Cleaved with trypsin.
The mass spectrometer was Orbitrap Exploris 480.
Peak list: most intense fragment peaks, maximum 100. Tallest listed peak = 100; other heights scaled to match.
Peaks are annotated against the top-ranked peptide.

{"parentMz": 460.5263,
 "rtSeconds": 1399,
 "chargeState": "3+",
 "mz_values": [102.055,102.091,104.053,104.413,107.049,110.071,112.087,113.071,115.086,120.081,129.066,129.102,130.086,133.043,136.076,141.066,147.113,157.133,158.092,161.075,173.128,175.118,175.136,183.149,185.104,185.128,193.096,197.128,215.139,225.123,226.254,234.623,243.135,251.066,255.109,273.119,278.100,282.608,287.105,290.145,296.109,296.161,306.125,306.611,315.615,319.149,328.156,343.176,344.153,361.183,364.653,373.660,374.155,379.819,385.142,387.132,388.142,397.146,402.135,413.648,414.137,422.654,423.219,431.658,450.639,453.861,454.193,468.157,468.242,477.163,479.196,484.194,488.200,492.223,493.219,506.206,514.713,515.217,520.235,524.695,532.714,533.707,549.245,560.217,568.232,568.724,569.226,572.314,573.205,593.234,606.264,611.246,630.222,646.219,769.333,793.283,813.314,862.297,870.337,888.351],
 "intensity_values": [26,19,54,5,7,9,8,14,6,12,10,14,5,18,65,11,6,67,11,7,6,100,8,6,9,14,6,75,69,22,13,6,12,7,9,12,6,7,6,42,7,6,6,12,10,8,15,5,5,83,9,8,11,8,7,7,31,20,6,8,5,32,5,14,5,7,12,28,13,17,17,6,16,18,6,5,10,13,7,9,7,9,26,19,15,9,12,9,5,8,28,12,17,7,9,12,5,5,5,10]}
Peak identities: none
Proposed peptide: not identified